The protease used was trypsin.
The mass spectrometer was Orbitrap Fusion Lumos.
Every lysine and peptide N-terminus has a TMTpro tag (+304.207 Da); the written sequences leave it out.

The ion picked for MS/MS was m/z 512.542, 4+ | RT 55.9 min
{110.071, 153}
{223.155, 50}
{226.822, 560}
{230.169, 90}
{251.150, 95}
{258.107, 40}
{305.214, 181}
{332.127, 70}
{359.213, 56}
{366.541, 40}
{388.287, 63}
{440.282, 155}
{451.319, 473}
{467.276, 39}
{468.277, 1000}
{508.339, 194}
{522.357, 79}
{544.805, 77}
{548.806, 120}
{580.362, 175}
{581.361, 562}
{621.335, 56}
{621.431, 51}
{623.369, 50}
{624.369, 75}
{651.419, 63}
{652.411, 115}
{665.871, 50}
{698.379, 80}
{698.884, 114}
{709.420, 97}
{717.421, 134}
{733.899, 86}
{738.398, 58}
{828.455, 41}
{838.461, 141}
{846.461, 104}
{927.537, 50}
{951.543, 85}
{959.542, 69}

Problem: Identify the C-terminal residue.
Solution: K, that is, lysine.

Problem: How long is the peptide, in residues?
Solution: Number of residues: 12.

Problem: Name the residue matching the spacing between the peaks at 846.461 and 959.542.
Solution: The residue mass of leucine or isoleucine (L/I) is 113.084, which matches the gap of 113.081.

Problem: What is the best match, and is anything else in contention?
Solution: {"YIAGEIHIEHEK": "99%"}

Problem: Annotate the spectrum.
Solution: [(110.071, "immonium H"), (223.155, "int. IH-CO"), (251.150, "int. IH"), (258.107, "int. AGE"), (305.214, "whole tag"), (359.213, "y3(2+)"), (440.282, "a1"), (451.319, "y1"), (468.277, "b1"), (544.805, "b7(2+)"), (548.806, "y6(2+)"), (580.362, "y2"), (581.361, "b2"), (665.871, "b9(2+)"), (698.379, "y9(2+)"), (698.884, "y9(2+) isotope"), (709.420, "b4"), (717.421, "y3"), (733.899, "y10(2+)"), (828.455, "y4-H2O"), (838.461, "b5"), (846.461, "y4"), (951.543, "b6"), (959.542, "y5")]

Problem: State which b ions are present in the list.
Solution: b1, b2, b4, b5, b6, b7 and b9.